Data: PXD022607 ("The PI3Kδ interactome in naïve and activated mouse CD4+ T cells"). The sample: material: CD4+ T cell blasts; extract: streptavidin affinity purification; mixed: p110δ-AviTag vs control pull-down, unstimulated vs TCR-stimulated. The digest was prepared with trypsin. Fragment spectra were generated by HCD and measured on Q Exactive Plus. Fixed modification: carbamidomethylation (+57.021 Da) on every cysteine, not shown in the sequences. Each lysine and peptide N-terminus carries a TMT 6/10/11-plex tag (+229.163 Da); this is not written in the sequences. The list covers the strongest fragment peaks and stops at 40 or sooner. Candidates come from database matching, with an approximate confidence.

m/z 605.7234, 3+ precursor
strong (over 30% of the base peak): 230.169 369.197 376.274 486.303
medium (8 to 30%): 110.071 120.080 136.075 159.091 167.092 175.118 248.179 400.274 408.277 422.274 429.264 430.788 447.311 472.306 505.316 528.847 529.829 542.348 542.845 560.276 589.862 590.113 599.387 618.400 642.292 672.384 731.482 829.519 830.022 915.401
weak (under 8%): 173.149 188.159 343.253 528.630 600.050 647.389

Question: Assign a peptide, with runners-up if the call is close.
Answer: KQQQILLEK
ID confidence: 0.99

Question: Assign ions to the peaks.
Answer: intact tag (230.169), b4++ (486.303), y1 (376.274), b5++ (542.845), y3 (618.400), y4 (731.482), b3++ (422.274), y2 (505.316), b6++ (599.387), p-NH3+++ (600.050)

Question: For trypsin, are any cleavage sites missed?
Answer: 1, namely after K1.

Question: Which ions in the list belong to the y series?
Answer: y1, y2, y3 and y4.